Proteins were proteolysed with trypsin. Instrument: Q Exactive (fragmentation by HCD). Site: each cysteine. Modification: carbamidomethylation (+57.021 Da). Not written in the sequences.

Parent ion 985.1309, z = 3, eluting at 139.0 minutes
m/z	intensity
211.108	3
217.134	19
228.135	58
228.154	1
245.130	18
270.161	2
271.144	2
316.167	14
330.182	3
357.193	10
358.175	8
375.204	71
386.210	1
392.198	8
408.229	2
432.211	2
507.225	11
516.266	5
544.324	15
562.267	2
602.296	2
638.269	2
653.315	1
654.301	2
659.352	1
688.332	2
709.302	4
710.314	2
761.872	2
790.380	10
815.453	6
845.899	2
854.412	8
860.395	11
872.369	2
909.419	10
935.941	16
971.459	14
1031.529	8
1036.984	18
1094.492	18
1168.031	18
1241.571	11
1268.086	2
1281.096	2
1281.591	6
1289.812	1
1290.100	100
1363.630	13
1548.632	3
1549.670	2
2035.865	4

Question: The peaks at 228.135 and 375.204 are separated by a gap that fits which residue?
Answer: A difference of 147.069 is observed; it matches phenylalanine (F), residue mass 147.068.

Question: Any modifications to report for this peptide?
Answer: Nope.

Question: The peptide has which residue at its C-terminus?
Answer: Arginine, R.

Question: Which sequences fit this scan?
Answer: NLFPFFDMAYQGFATGDTDRDAQAVR (prob. 0.99)

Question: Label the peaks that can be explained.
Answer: 544.32 y5 | 659.35 y6 | 330.18 y6^2 | 815.45 y7 | 408.23 y7^2 | 1031.53 y9 | 516.27 y9^2 | 602.30 y11^2 | 688.33 y13^2 | 761.87 y14^2 | 790.38 y15^2 | 854.41 y16^2 | 935.94 y17^2 | 971.46 y18^2 | 1036.98 y19^2 | 1094.49 y20^2 | 1168.03 y21^2 | 1241.57 y22^2 | 1290.10 y23^2 | 860.40 y23^3 | 1363.63 y24^2 | 909.42 y24^3 | 228.14 b2 | 375.20 b3 | 845.90 y16-NH3^2 | 1281.10 y23-H2O^2 | 1281.59 y23-NH3^2 | 211.11 b2-NH3 | 357.19 b3-H2O | 358.18 b3-NH3 | 217.13 internal FP-CO | 245.13 internal FP | 271.14 internal AQA | 392.20 internal FPF | 507.23 internal PFFD | 638.27 internal PFFDM | 709.30 internal PFFDMA